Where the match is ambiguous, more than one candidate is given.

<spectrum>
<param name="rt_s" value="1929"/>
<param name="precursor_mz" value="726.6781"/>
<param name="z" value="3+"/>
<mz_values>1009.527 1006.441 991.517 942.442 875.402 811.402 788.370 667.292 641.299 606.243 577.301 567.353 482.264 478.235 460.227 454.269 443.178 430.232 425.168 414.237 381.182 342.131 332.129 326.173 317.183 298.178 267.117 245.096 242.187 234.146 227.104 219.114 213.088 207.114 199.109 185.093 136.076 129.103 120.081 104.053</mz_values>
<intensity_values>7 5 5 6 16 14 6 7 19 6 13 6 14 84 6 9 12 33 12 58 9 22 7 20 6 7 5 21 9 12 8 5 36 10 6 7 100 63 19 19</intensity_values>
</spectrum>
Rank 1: LKPDIPEDTYMSFYPM[Oxidation]SK
How sure: 99%
Not ruled out: none close
Modifications: oxidation on M16
Chemical formula: C99H148N20O31S2
Theoretical neutral mass: 2177.0061 Da
Intensity explained: 88%
Cleavages seen: 11 of 17
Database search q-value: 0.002
Precursor neutral mass: 2177.012 Da
Order not fixed by the main ion series: L1-K2, P3-D4, P6-T9, S17-K18
Labelled peaks:
M immonium: 104.05
F immonium: 120.08
y1-H2O: 129.10
Y immonium: 136.08
internal PD-CO: 185.09
internal PE-CO: 199.11
internal PD: 213.09
internal PE: 227.10
y2: 234.15
b2: 242.19
internal PM[Oxidation]: 245.10
y3-CH4SO: 317.18
internal PDI: 326.17
internal PM[Oxidation]S: 332.13
internal PED: 342.13
y3: 381.18
y4-CH4SO: 414.24
internal PEDT: 443.18
b4: 454.27
y4-H2O: 460.23
y4: 478.24
b5: 567.35
y5-CH4SO: 577.30
internal PEDTY: 606.24
y5: 641.30
internal PDIPED: 667.29
y6: 788.37
y7-CH4SO: 811.40
y7: 875.40
y8-CH4SO: 942.44
b9-H2O: 991.52
y8: 1006.44
b9: 1009.53

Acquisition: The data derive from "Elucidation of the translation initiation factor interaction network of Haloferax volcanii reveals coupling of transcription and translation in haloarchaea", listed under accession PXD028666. Sample from Haloferax volcanii. Sample details: material: cytoplasmic extract, nickel affinity eluate; extract: His6-tag co-affinity isolation, tryptic digest. The peptides result from digestion with trypsin. Instrument and fragmentation method: LTQ Orbitrap Velos, HCD.